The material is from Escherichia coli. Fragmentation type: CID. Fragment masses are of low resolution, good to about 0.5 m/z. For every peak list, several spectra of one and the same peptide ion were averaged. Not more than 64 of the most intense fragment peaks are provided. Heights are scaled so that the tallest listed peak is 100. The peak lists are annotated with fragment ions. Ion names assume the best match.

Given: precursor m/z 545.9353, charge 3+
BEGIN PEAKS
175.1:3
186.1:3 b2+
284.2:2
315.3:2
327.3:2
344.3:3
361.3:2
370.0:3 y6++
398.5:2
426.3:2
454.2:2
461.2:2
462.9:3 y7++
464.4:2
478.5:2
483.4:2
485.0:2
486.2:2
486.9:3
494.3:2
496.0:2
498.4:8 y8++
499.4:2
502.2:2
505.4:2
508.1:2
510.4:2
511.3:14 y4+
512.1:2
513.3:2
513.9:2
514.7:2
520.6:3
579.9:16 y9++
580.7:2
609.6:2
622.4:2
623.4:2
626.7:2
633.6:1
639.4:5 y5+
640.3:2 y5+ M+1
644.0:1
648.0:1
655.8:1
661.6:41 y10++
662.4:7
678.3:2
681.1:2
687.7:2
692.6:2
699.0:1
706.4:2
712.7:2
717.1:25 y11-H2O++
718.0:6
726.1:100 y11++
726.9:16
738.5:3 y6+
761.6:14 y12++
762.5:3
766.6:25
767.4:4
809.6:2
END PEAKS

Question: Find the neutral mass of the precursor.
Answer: First m/z − 1.00728, then × 3: 1634.784 Da.

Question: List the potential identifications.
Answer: {"NAEYYAWVQNHLK": "high, 99%"}

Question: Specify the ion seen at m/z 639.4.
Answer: The m/z 639.4 peak is y5+, meaning the last 5 residues (QNHLK), charge 1+.

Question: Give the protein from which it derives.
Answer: Lipopolysaccharide glucosyltransferase WaaG (waaG, P25740), residues 65 to 77.

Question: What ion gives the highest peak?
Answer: m/z 726.1, ion y11++, the last 11 residues (EYYAWVQNHLK), charge 2+.